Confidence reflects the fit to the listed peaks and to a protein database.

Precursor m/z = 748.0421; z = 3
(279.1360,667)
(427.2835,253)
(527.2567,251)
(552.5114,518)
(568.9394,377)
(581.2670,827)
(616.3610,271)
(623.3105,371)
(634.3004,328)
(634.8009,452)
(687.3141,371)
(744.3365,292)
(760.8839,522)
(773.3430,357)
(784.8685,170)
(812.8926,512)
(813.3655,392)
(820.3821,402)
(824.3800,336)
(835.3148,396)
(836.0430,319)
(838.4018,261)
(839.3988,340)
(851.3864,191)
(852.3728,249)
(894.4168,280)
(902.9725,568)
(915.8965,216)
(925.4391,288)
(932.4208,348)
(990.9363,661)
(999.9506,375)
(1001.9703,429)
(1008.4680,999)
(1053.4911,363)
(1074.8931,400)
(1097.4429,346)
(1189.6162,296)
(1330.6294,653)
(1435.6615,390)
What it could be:
* LIDLYGTHYLQSGSLGGEYR | 90%
Formula: C101H152N26O32
Theoretical neutral mass: 2241.1066 Da
Precursor mass error: -0.9 ppm
Neutral mass: 2241.104 Da
Order not fixed by the main ion series: D3-L4, G6-L10, G13-L15, G16-R20
Marked peaks:
  527.2567 y10++
  581.2670 y5+
  812.8926 y15++
  820.3821 y8-H2O+
  838.4018 y8+
  894.4168 y16++
  925.4391 y9+
  999.9506 y18-NH3++
  1008.4680 y18++
  1053.4911 y10+
  1189.6162 b10+

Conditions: The protease used was trypsin.